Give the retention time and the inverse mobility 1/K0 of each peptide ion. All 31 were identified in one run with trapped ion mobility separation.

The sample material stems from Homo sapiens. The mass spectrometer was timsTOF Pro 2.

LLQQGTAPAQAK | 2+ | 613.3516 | 33.6 min | 0.952
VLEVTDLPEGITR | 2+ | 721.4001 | 73.5 min | 1.031
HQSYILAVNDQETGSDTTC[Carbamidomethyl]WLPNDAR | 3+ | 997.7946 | 74.6 min | 1.057
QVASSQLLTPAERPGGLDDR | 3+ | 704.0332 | 57.7 min | 0.954
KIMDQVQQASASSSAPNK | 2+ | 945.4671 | 38.7 min | 1.141
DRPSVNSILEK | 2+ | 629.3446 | 49.7 min | 0.958
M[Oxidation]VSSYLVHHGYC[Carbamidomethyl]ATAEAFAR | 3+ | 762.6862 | 57.6 min | 0.987
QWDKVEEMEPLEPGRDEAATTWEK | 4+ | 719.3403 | 68.0 min | 1.020
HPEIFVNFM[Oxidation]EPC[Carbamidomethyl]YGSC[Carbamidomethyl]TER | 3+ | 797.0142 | 68.8 min | 0.938
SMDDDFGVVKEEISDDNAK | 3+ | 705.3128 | 67.4 min | 0.918
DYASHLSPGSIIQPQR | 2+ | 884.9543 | 61.2 min | 1.132
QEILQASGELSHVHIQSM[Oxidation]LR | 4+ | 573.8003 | 64.1 min | 0.906
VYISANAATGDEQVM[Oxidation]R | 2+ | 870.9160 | 49.7 min | 1.092
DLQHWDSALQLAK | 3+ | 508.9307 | 72.3 min | 0.820
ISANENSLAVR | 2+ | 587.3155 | 42.9 min | 0.911
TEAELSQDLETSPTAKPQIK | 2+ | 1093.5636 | 56.2 min | 1.274
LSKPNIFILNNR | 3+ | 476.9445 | 63.3 min | 0.805
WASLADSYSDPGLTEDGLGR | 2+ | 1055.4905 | 77.4 min | 1.206
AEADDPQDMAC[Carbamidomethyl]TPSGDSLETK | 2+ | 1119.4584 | 55.0 min | 1.239
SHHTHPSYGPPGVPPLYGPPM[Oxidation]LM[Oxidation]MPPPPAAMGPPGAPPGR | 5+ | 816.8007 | 80.2 min | 0.946
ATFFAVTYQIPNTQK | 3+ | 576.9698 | 78.1 min | 0.853
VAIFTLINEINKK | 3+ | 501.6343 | 82.5 min | 0.845
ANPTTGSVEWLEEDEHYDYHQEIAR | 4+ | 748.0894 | 68.4 min | 0.978
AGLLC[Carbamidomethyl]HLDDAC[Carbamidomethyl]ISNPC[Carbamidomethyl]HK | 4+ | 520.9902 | 57.7 min | 0.840
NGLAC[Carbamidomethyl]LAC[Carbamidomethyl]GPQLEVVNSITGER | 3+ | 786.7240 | 87.7 min | 1.024
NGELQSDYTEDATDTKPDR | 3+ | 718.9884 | 42.6 min | 0.949
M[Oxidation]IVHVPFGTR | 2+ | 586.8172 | 53.7 min | 0.939
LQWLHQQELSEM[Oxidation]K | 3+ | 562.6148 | 54.5 min | 0.833
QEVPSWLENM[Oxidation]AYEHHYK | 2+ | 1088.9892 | 58.1 min | 1.248
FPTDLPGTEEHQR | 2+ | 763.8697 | 48.6 min | 1.063
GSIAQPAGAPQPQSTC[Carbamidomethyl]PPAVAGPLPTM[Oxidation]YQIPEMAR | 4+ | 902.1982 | 82.7 min | 1.134